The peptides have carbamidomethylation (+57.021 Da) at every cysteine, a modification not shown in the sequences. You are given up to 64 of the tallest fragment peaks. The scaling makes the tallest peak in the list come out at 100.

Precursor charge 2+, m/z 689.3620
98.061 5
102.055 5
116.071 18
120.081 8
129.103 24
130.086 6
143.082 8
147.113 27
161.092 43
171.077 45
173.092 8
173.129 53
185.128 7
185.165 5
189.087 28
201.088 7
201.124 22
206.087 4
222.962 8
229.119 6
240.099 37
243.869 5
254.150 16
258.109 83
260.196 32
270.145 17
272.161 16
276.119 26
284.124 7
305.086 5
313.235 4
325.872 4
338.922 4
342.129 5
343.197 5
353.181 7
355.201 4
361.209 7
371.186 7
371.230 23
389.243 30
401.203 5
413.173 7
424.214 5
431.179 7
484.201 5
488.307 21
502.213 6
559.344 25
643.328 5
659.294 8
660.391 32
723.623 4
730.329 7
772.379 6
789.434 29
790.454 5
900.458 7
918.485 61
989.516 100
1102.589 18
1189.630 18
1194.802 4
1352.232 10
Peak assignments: 147.11 y1 +K; 260.20 y2 +L; 389.24 y3 +E; 488.31 y4 +V; 559.34 y5 +A; 660.39 y6 +T; 789.43 y7 +E; 918.49 y8 +E; 989.52 y9 +A; 1102.59 y10 +L; 1189.63 y11 +S; 189.09 b2 +TS; 276.12 b3 +S; 129.10 y1-H2O; 130.09 y1-NH3; 371.23 y3-H2O; 900.46 y8-H2O; 171.08 b2-H2O; 258.11 b3-H2O; 161.09 a2; 173.09 internal-TA; 173.13 internal-SL-CO; 185.13 internal-LA; 201.09 internal-AE; 201.12 internal-SL; 229.12 internal-VE; 254.15 internal-SLA-H2O; 272.16 internal-SLA; 401.20 internal-SLAE; 431.18 internal-AEET; 102.06 imm E
Peptide: TSSLAEETAVELK
Confidence: 0.99
Other possibilities: -
PTMs: none
Elemental formula: C58H100N14O24
Calculated monoisotopic mass: 1376.7035 Da
Error: +4.3 ppm
Matched intensity: 77%
Order not fixed by the main ion series: T1-S2

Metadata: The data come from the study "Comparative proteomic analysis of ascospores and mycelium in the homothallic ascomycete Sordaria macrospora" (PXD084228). The sample was taken from Sordaria macrospora. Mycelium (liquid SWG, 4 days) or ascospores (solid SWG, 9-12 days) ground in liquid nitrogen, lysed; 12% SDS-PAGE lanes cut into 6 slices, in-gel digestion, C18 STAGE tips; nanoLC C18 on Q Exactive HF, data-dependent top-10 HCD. Conditions of this sample: genotype: wild type; medium: SWG medium. Protease: trypsin. Instrument = Q Exactive HF; fragmentation = HCD.